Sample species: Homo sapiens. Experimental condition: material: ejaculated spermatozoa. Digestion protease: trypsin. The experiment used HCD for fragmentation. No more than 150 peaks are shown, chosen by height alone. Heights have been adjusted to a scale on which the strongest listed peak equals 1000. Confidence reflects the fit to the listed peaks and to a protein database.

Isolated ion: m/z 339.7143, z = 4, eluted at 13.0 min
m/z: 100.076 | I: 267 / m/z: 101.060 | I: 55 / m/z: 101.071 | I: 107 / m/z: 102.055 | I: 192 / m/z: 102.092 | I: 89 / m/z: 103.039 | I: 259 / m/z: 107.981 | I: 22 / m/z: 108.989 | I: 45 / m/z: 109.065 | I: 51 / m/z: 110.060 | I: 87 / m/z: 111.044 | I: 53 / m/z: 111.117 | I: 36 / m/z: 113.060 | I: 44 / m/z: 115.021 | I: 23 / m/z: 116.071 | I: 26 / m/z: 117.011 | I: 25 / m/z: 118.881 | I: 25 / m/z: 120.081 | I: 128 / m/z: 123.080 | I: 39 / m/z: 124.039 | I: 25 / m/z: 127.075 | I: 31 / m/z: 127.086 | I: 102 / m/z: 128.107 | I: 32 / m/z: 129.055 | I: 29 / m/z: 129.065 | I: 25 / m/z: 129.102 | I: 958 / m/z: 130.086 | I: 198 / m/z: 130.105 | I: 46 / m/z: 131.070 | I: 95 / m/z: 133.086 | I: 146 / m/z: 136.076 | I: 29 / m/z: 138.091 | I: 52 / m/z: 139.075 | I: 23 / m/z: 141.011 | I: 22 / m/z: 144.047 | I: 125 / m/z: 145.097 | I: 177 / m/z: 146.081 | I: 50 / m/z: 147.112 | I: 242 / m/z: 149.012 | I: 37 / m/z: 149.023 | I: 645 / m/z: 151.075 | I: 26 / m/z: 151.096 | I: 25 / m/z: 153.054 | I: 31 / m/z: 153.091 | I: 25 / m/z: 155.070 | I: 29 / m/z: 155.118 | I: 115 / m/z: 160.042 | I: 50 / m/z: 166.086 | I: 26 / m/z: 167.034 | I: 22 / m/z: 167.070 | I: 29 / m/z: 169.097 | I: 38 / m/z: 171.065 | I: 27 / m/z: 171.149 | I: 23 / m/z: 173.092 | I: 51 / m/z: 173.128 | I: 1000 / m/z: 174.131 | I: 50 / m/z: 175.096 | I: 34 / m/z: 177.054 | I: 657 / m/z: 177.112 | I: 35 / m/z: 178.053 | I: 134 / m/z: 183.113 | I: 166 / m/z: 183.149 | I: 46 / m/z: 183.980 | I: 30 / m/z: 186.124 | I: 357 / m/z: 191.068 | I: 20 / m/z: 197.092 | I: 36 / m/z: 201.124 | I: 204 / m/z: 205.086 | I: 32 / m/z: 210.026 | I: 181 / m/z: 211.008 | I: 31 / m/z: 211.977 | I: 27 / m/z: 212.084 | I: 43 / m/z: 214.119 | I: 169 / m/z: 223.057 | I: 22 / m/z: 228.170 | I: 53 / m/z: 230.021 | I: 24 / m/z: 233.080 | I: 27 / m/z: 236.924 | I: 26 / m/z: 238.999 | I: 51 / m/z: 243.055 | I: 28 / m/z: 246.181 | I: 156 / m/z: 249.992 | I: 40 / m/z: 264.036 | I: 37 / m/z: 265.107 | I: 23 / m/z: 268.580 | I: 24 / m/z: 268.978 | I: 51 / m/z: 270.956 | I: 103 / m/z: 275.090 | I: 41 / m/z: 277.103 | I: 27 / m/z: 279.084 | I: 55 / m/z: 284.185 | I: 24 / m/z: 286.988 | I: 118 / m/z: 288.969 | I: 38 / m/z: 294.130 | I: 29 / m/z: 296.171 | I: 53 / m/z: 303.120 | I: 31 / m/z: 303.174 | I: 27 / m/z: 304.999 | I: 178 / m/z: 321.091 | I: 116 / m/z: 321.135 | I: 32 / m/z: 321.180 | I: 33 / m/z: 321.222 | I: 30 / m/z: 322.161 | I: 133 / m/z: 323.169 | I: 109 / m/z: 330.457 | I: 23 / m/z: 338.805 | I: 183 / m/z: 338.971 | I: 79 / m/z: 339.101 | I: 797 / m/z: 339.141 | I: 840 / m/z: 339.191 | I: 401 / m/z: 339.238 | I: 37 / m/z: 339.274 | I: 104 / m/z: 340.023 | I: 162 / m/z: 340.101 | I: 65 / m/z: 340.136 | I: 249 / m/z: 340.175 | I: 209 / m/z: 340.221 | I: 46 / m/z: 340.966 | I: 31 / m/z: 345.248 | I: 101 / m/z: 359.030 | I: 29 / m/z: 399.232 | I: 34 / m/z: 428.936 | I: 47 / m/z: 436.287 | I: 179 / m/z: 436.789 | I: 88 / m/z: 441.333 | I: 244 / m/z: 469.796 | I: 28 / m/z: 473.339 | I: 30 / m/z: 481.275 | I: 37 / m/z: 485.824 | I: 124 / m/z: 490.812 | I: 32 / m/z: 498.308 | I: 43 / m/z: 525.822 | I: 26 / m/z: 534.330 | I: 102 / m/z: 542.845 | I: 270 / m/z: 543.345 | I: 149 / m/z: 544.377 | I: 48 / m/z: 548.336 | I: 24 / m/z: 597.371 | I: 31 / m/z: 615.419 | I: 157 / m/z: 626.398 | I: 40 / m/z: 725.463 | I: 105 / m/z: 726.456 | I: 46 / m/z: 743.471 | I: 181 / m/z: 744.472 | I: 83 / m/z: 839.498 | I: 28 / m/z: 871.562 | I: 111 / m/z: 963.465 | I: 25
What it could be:
* ATVNVKQAAKVVK, firm, 99%
Modified residues: none
Chemical formula: C60H110N18O17
Mass error: -1.1 ppm
Explained intensity: 30%
Bond coverage: 12 of 12
Protein's organism: Homo sapiens
Residues whose order the peaks leave open: none
Fragment assignments: 101.071 is Q immonium; 129.102 is y1-H2O; 130.086 is y1-NH3; 130.105 is y1-H2O isotope; 145.097 is a2; 147.112 is y1; 173.092 is b2; 173.128 is y3++; 228.170 is y2-H2O; 246.181 is y2; 345.248 is y3; 399.232 is int(KQAA); 428.936 is y12+++; 436.287 is y8++; 436.789 is y8++ isotope; 473.339 is y4; 485.824 is y9++; 534.330 is y10-NH3++; 542.845 is y10++; 543.345 is y10++ isotope; 544.377 is y5; 615.419 is y6; 726.456 is y7-NH3; 743.471 is y7; 744.472 is y7 isotope; 871.562 is y8